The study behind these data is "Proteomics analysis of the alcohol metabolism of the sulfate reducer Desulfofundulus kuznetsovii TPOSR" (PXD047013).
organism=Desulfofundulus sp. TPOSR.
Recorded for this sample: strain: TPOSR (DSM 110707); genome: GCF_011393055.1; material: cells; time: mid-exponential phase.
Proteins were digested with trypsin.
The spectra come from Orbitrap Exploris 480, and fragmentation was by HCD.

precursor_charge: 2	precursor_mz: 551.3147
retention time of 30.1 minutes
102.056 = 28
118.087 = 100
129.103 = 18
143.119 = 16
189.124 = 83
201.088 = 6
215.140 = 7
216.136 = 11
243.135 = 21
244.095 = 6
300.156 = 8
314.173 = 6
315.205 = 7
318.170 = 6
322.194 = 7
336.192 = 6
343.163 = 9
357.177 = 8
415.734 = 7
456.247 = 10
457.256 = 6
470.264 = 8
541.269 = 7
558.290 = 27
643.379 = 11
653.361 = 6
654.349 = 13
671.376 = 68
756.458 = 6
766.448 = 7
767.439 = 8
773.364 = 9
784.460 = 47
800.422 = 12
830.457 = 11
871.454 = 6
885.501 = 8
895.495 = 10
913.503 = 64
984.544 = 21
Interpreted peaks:
118.087  y1
189.124  y2
318.170  y3
216.136  b2
315.205  b3
558.290  b5
671.376  b6
336.192  b6^2+
784.460  b7
913.503  b8
457.256  b8^2+
984.544  b9
300.156  y3-H2O
541.269  b5-NH3
653.361  b6-H2O
654.349  b6-NH3
766.448  b7-H2O
767.439  b7-NH3
895.495  b8-H2O
643.379  a6
201.088  int EA
215.140  int EI-CO
243.135  int EI
244.095  int NE
314.173  int LEA
343.163  int VNE
357.177  int NEI
456.247  int VNEI
470.264  int NEIL
102.056  imm(E)
Possible sequences:
1. SKVNEILEAV [very high]
Calculated monoisotopic mass: 1100.6077 Da | Precursor error: +6.4 ppm | Explained intensity: 86% | Cleavages seen: 7 of 9 | Protein match: Large ribosomal subunit protein bL12 (rplL, A0A1M6LZB9) | Position in protein: 2-11 | Observed mass: 1100.615 Da | Order not shown by the fragments: S1-K2, N4-E5